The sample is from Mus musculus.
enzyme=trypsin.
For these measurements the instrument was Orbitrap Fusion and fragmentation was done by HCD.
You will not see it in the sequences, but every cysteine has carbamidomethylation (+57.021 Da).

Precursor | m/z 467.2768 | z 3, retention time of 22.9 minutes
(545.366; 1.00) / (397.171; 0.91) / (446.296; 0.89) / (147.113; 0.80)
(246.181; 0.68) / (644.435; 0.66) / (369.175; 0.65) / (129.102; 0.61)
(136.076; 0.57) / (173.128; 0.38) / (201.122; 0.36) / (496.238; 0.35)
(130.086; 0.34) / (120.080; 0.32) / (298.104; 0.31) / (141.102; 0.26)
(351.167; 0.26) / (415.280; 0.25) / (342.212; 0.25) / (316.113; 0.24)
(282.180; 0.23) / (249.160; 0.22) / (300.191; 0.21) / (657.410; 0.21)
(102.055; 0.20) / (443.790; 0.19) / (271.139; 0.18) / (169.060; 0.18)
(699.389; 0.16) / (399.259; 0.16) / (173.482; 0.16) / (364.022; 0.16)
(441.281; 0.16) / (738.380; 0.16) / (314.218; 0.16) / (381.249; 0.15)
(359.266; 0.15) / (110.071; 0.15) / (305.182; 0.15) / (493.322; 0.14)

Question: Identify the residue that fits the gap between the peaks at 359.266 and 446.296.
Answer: That is a gap of 87.030, so it matches serine (S) (residue mass 87.032).

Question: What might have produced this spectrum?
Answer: EGEVVK(gg)VVSIVK
Certainty: 99%

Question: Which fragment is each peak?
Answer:
mz,ion
147.113,y1
246.181,y2
359.266,y3
446.296,y4
545.366,y5
644.435,y6
443.790,y7^2
493.322,y8^2
316.113,b3
129.102,y1-H2O
130.086,y1-NH3
169.060,b2-H2O
298.104,b3-H2O
397.171,b4-H2O
496.238,b5-H2O
738.380,b6-H2O
102.055,a1
173.128,int(SI-CO)
201.122,int(SI)
282.180,int(VSI-H2O)
300.191,int(VSI)
314.218,int(VK(gg)-CO)
342.212,int(VK(gg))
399.259,int(VVSI)
441.281,int(VVK(gg))

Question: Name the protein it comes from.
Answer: Immunity-related GTPase family M protein 2 (Irgm2, A0A140LIF8), residues 43 to 54; number of other genes with the same peptide: 1.